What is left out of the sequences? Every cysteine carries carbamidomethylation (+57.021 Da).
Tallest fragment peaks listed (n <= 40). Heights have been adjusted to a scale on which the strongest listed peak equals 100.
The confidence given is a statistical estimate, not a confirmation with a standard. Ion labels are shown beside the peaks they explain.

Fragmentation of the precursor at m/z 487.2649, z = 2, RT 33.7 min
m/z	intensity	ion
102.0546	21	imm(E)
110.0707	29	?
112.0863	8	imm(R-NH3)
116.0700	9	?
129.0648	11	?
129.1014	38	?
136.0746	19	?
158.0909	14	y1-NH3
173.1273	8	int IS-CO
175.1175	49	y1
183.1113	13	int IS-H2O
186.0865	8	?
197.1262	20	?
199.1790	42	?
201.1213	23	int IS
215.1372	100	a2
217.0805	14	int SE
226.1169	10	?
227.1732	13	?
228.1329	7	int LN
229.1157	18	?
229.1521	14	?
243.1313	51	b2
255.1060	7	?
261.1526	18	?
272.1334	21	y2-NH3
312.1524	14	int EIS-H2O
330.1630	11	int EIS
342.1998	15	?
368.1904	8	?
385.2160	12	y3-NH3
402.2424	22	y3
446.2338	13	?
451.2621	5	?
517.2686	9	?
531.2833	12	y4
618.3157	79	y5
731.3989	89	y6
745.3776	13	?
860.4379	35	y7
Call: IEISELNR, very strong
Modified residues: none
Chemical formula: C41H72N12O15
Error: -9.0 ppm
Matched intensity: 65%
Bonds covered: 6 of 7
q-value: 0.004

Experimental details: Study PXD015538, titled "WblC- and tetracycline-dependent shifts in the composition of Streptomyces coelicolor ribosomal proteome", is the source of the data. This sample is of Streptomyces coelicolor A3(2) origin. Sample conditions: strain: A3(2); material: 70S ribosome fraction; genotype: wild type; treatment: untreated. Digest: trypsin. Instrument: Q Exactive, HCD.